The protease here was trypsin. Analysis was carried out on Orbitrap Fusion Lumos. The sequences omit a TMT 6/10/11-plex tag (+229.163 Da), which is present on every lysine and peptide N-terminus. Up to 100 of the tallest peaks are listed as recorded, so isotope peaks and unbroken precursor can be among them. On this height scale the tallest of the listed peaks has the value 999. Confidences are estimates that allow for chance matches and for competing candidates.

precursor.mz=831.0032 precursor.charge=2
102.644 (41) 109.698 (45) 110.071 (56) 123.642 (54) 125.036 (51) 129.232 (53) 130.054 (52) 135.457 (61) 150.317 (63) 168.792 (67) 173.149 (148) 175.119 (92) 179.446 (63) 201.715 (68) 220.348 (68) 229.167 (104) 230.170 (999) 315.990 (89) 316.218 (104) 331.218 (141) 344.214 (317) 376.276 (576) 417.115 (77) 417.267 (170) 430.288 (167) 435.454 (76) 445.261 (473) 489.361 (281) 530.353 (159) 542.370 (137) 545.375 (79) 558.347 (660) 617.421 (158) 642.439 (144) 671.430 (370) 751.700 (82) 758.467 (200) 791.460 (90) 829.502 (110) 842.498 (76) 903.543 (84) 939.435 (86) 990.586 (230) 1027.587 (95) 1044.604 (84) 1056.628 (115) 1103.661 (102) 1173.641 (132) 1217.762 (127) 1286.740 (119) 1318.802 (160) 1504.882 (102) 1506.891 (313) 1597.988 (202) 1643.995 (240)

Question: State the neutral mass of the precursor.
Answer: A neutral mass of 1659.992 Da follows from (m/z − 1.00728) × 2.

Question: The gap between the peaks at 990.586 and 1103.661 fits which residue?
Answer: Delta = 113.075; match: leucine or isoleucine (L/I) (residue mass 113.084).

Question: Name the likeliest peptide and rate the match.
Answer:
* NTLISASQQLK (99%)

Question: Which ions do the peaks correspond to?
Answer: whole tag 230.17, b3 558.35, y1 376.28, b2 445.26, b4 671.43, b1 344.21, y2 489.36, y7 990.59, b5 758.47, a2 417.27, a3 530.35, y3 617.42, a1 316.22, y8 1103.66, y6 903.54, b8 1044.60

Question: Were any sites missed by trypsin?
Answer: No missed cleavages.

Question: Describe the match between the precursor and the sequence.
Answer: Expected m/z 831.0035; deviation -0.4 ppm.

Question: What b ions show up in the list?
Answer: b1, b2, b3, b4, b5 and b8.

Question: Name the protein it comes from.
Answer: Inhibitor of nuclear factor kappa-B kinase subunit alpha (CHUK, A0A8C0T7N3), residues 486 to 496.